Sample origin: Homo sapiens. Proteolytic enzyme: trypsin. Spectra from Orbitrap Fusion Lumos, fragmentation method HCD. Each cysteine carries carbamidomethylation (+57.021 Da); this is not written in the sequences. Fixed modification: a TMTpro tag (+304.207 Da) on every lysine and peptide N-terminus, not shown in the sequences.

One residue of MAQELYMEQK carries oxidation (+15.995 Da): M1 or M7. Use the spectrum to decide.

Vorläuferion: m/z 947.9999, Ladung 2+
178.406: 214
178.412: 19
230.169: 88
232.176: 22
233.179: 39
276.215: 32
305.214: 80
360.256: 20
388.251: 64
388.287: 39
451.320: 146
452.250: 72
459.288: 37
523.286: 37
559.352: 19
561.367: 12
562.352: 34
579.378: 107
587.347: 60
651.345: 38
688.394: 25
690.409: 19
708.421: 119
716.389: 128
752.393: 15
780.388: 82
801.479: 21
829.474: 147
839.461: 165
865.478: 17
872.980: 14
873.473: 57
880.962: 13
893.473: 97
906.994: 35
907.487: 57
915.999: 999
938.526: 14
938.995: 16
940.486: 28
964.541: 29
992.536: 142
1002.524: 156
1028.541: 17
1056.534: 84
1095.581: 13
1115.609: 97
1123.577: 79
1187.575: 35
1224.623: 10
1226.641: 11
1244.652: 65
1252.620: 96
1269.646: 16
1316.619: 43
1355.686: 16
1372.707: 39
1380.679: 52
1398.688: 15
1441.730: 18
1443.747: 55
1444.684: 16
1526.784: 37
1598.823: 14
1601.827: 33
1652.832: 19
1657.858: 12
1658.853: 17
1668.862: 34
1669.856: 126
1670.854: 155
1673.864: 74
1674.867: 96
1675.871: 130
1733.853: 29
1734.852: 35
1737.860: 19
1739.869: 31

site: M1 | peptide: M(ox)AQELYMEQK. The observation of y(4) at 839.461, b(5) at 893.473 and y(5) at 1002.524 is consistent with M1 and inconsistent with M7.

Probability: 99%
Fragment ions: [(451.320, "y(1)"), (579.378, "y(2)"), (708.421, "y(3)"), (839.461, "y(4)"), (1002.524, "y(5)"), (1115.609, "y(6)"), (1244.652, "y(7)"), (1372.707, "y(8)"), (1443.747, "y(9)"), (452.250, "b(1)"), (523.286, "b(2)"), (651.345, "b(3)"), (780.388, "b(4)"), (893.473, "b(5)"), (1056.534, "b(6)"), (1187.575, "b(7)"), (1316.619, "b(8)"), (1444.684, "b(9)"), (561.367, "y(2)-H2O"), (562.352, "y(2)-NH3"), (690.409, "y(3)-H2O"), (1226.641, "y(7)-H2O"), (1355.686, "y(8)-NH3"), (459.288, "b(2)-CH4SO"), (587.347, "b(3)-CH4SO"), (716.389, "b(4)-CH4SO"), (829.474, "b(5)-CH4SO"), (992.536, "b(6)-CH4SO"), (1123.577, "b(7)-CH4SO"), (1252.620, "b(8)-CH4SO"), (1380.679, "b(9)-CH4SO"), (752.393, "a(4)"), (865.478, "a(5)"), (1028.541, "a(6)"), (915.999, "precursor-CH4SO++"), (938.995, "precursor-H2O++"), (305.214, "whole tag")]